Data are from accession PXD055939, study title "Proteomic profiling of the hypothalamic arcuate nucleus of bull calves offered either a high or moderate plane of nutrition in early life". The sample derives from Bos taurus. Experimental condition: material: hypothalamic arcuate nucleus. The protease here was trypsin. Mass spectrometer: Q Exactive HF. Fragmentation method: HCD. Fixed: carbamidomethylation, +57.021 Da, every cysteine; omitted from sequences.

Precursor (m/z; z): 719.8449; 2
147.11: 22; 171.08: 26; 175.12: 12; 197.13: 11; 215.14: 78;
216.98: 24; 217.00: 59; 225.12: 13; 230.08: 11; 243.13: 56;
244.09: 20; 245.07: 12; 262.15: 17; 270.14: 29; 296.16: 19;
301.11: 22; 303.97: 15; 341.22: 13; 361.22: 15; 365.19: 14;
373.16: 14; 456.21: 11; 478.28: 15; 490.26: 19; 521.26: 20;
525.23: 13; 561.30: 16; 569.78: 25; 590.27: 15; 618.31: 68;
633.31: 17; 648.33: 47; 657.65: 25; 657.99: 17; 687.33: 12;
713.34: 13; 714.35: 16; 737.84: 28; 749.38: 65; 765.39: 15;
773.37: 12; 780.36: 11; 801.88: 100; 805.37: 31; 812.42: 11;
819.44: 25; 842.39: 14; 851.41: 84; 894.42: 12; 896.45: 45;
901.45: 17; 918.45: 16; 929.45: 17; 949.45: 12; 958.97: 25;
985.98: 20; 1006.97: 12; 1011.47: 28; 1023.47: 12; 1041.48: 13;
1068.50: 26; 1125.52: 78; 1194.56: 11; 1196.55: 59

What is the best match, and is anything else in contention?
ELAGGDFTSAEVSR
Confidence: 0.99

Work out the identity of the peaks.
- y1, 175.12
- y2, 262.15
- y3, 361.22
- y4, 490.26
- y5, 561.30
- y6, 648.33
- y7, 749.38
- y8, 896.45
- y9, 1011.47
- y10, 1068.50
- y11, 1125.52
- y12, 1196.55
- b2, 243.13
- y12-17^2, 590.27
- b2-18, 225.12
- b3-18, 296.16
- b6-18, 525.23
- a2, 215.14
- int(GGD), 230.08
- int(AGGD), 301.11

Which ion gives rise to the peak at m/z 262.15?
It is y2 at m/z 262.15: the last 2 residues (SR), charge 1+.

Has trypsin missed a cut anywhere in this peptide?
No site was missed.

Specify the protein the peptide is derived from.
Protein phosphatase 1 regulatory subunit 9A (PPP1R9A, A0A3Q1LTT3), residues 363 to 376.

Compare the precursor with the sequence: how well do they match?
Calc. m/z 719.8441, error +1.2 ppm.